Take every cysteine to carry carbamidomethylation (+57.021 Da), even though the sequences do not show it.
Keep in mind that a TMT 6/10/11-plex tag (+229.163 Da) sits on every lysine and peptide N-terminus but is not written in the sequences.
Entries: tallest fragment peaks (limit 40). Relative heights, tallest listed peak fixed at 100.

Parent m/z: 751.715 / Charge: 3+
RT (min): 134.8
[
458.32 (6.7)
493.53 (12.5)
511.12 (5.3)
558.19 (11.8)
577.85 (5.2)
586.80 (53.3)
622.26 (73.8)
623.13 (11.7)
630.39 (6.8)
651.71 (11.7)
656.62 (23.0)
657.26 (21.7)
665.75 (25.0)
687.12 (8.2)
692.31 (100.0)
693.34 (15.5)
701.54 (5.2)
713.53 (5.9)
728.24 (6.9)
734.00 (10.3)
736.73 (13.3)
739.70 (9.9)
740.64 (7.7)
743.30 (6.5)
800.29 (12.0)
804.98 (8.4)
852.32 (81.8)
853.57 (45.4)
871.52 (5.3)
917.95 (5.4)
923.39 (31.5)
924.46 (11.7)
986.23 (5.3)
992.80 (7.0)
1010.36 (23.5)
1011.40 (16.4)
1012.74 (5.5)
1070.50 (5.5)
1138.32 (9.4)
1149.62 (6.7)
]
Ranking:
#1 EAADAIDAEGASAPLMELLH, probability 90%
Formula: C94[13C]4H158N23[15N]O34S | Monoisotopic mass: 2252.1198 Da | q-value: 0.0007 | Source protein: Junction plakoglobin (JUP, P14923) | Residues: 616-635 | Order taken from the database: E1-A5, D7-A8, P14-M16, E17-L18, L19-H20
Assigned peaks: 511.12 [y4], 558.19 [b9²⁺], 577.85 [b10-H2O²⁺], 586.80 [b10²⁺], 622.26 [b11²⁺], 656.62 [b12-H2O²⁺], 665.75 [b12²⁺], 687.12 [b5], 692.31 [b13-H2O²⁺], 800.29 [b6], 852.32 [y7], 923.39 [y8], 924.46 [y8 iso1], 986.23 [b8], 992.80 [b18²⁺], 1010.36 [y9], 1011.40 [y9 iso1], 1138.32 [y11]

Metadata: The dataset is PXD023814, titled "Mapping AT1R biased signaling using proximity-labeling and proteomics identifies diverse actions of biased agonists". This sample is of Homo sapiens origin. Sample details: material: cells (streptavidin-enriched proximity-labeled proteins); genotype: doxycycline-inducible AT1R-APEX overexpression; extract: biotin-streptavidin enrichment; method: TMT multiplexed labeling, Orbitrap. Proteins were cut into peptides with trypsin. These are CID spectra. Fragment tolerance: 0.5 m/z.